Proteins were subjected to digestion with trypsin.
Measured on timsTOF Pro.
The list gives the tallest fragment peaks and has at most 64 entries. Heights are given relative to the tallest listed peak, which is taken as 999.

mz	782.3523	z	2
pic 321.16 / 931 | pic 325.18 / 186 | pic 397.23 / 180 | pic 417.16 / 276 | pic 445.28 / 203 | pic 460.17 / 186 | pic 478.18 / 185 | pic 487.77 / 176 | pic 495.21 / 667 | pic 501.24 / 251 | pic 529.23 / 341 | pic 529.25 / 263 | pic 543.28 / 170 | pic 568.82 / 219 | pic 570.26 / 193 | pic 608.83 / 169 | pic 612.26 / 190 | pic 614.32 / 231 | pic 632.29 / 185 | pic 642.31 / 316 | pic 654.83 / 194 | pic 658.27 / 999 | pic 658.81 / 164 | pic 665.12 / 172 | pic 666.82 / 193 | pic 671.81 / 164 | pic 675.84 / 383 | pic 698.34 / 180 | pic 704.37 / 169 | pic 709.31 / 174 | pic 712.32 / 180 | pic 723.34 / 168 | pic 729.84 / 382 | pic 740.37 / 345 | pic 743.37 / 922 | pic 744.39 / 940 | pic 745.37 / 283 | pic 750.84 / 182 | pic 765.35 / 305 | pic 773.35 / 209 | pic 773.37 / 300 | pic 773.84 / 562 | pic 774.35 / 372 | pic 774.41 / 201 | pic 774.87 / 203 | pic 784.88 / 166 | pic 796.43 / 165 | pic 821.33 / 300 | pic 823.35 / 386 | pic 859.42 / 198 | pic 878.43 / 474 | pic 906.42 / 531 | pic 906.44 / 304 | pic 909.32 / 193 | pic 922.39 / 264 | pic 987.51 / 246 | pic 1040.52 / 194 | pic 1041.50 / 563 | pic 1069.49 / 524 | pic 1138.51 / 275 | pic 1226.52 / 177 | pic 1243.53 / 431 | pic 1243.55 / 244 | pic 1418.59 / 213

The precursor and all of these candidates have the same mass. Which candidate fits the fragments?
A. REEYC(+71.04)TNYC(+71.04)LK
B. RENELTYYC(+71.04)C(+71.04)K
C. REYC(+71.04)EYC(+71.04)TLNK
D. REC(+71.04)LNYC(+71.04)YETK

Answer: B
Matched b and y ion counts: 1 for A, 12 for B, 1 for C and 1 for D.

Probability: 0.99
What each peak is: y2 321.16, y3 495.21, y4 658.27, y5 821.33, y6 922.39, b4 529.23, b5 642.31, b6 743.37, b7 906.44, b8 1069.49, b9 1243.53, b10²⁺ 709.31, y3-NH3 478.18, b9-NH3 1226.52, a4 501.24, a5 614.32, a7 878.43, a8 1041.50, precursor-H2O²⁺ 773.35, precursor-NH3²⁺ 773.84